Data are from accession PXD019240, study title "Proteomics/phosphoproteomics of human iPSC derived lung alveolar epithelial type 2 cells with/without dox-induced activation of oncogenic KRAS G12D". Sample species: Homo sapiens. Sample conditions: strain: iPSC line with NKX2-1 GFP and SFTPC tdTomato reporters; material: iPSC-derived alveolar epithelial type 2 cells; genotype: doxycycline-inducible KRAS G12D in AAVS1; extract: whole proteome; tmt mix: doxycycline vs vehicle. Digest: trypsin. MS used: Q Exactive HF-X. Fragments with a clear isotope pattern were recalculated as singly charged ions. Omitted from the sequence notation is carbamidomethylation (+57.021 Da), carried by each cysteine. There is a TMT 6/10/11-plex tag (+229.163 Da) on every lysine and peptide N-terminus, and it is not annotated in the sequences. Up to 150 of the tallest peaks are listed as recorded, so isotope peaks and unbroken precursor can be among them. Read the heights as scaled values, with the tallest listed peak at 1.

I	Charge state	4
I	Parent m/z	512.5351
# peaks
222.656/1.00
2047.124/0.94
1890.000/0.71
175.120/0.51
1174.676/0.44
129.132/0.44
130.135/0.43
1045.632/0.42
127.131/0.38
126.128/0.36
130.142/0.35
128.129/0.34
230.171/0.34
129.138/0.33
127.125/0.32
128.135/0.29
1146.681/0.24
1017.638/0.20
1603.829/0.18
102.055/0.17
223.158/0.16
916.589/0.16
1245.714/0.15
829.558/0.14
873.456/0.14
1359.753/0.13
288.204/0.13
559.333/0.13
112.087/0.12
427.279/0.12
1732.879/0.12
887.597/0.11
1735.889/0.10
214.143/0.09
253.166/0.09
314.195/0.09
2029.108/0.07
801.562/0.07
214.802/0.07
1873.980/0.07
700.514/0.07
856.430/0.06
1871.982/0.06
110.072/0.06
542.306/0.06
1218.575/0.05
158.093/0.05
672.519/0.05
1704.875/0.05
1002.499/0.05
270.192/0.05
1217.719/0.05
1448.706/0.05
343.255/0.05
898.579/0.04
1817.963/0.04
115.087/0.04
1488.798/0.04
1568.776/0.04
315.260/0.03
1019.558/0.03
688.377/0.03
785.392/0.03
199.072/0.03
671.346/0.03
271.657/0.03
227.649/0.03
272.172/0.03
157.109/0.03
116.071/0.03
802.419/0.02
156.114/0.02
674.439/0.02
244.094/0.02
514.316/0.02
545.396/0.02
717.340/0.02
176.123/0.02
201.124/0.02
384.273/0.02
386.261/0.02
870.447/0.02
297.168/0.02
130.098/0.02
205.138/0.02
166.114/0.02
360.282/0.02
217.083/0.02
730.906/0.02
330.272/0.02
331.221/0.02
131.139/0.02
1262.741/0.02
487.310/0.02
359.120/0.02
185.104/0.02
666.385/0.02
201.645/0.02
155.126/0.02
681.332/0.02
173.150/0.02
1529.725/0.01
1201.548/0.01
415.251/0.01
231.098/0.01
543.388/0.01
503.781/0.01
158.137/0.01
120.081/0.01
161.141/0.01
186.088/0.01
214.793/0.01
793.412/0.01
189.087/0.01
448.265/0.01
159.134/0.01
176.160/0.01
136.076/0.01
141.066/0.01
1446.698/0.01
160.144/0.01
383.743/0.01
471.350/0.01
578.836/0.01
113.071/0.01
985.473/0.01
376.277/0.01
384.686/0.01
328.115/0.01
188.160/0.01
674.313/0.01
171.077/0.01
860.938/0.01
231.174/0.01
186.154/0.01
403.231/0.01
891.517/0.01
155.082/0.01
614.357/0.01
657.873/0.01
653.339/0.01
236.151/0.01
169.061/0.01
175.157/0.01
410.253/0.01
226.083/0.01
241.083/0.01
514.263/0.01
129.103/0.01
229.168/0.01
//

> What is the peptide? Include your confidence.
LKESEEANEDLRR, 99%

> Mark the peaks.
102.055  E immonium
112.087  R-NH3 immonium
126.128  reporter
127.125  reporter
127.131  reporter
128.129  reporter
128.135  reporter
129.132  reporter
129.138  reporter
130.135  reporter
130.142  reporter
131.139  reporter
157.109  y1-H2O
158.093  y1-NH3
166.114  y2++
175.120  y1
176.123  y1 isotope
186.088  int(AN)
189.087  int(ES-CO)
199.072  int(ES-H2O)
214.143  y3-NH3++
217.083  int(ES)
222.656  y3++
223.158  y3++ isotope
226.083  int(NE-H2O)
230.171  whole tag
231.174  whole tag isotope
244.094  int(NE)
270.192  int(LR)
271.657  y4-NH3++
314.195  y2-NH3
315.260  a1
331.221  y2
343.255  b1
359.120  int(NED)
427.279  y3-NH3
487.310  int(KE)
514.263  int(EDLR)
514.316  b5-H2O++
542.306  y4-NH3
559.333  y4
578.836  b6-H2O++
614.357  b7-H2O++
671.346  y5-NH3
672.519  a2
674.313  y11++
688.377  y5
700.514  b2
785.392  y6-NH3
793.412  b10-H2O++
801.562  a3
802.419  y6
829.558  b3
856.430  y7-NH3
873.456  y7
898.579  b4-H2O
916.589  b4
985.473  y8-NH3
1002.499  y8
1017.638  a5
1045.632  b5
1146.681  a6
1174.676  b6
1201.548  y10-NH3
1217.719  a7
1218.575  y10
1245.714  b7
1359.753  b8
1488.798  b9
1603.829  b10
1704.875  y12
2047.124  precursor

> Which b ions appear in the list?
b1, b2, b3, b4, b5, b6, b7, b8, b9 and b10.

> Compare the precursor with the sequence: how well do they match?
Calculation gives m/z 512.5351, hence an error of +0.1 ppm.

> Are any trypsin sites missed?
The enzyme failed to cut after K2 and R12, giving a count of 2.